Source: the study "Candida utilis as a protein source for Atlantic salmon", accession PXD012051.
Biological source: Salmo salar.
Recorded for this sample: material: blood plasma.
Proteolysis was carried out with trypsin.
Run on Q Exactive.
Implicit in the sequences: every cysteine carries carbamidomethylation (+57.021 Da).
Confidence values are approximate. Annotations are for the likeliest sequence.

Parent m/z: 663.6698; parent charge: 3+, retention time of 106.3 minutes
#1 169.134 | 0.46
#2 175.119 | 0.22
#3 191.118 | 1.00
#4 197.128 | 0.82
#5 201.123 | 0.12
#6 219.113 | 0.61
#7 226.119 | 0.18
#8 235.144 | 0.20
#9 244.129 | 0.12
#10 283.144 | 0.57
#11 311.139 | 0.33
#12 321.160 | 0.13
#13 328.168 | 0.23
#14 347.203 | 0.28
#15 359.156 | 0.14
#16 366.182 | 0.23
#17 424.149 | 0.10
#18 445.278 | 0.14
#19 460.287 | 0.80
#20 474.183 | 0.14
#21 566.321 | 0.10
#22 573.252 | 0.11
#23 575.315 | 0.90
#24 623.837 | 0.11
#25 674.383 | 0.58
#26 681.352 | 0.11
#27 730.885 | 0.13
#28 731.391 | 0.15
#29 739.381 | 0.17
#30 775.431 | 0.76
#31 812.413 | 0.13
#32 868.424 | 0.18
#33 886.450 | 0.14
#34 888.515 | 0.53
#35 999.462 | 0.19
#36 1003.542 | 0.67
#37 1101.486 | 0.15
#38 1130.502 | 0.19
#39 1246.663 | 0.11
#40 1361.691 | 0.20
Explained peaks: 175.119 = y_1, 347.203 = y_3, 460.287 = y_4, 575.315 = y_5, 674.383 = y_6, 775.431 = y_7, 888.515 = y_8, 1003.542 = y_9, 566.321 = y_10++, 1246.663 = y_11, 623.837 = y_11++, 1361.691 = y_12, 681.352 = y_12++, 730.885 = y_13++, 812.413 = y_14++, 219.113 = b_2, 366.182 = b_3, 1101.486 = b_9, 191.118 = a_2, 201.123 = internal TV, 244.129 = internal DK, 283.144 = internal FY-CO, 311.139 = internal FY, 359.156 = internal DDK, 474.183 = internal DDKD, 731.391 = y_13++ iso1
Candidates, best first: {"AFFYVDDKDLTVDITAR": "very high, 99%"}
Modified residues: none
Mass error: -0.8 ppm
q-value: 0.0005
Precursor neutral mass: 1987.988 Da
Order not shown by the fragments: A1-F2, T15-A16